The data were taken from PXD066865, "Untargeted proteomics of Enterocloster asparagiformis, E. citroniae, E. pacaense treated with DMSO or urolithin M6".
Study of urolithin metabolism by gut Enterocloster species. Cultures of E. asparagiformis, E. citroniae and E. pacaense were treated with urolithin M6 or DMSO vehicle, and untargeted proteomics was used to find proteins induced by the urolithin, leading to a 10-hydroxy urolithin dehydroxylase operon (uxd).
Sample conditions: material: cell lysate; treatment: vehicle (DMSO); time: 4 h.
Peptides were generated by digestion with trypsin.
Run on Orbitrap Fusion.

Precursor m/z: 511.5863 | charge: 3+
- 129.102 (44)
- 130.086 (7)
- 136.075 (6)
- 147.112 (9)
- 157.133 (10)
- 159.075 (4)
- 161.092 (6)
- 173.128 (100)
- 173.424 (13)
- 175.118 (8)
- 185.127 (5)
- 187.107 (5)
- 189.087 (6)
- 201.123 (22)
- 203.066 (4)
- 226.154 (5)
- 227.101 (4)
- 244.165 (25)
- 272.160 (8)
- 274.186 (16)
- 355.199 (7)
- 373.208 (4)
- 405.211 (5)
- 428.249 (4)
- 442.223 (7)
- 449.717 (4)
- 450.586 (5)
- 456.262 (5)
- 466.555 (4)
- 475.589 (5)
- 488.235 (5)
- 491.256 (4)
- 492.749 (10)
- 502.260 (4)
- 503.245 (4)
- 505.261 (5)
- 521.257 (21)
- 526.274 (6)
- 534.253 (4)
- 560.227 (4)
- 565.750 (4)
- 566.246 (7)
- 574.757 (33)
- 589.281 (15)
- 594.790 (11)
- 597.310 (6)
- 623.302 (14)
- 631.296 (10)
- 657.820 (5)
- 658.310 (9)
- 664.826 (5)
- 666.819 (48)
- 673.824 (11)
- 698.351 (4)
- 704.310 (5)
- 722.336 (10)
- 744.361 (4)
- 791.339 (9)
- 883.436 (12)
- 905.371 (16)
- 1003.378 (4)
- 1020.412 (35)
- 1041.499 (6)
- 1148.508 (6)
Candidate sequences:
* SLAIKN[Deamidated]NSDTDEPK (confidence 0.80)
* SLAIKNN[Deamidated]SDTDEPK (confidence 0.20)
Localization is not certain.
Measured neutral mass: 1531.737 Da
Ion assignments, assuming the first: y1 at 147.112, y2 at 244.165, y3 at 373.208, y3(2+) at 187.107, y4 at 488.235, y5 at 589.281, y6 at 704.310, y7 at 791.339, y8 at 905.371, y9 at 1020.412, y10 at 1148.508, y10(2+) at 574.757, y11(2+) at 631.296, y12(2+) at 666.819, b2 at 201.123, b3 at 272.160, y1-H2O at 129.102, y1-NH3 at 130.086, y2-H2O at 226.154, y3-H2O at 355.199, y9-NH3 at 1003.378, y10-H2O(2+) at 565.750, y10-NH3(2+) at 566.246, y12-H2O(2+) at 657.820, y12-NH3(2+) at 658.310, a2 at 173.128, internal LA-CO at 157.133, internal LA at 185.127, internal SD at 203.066, internal EP at 227.101, internal AIKN[Deamidated] at 428.249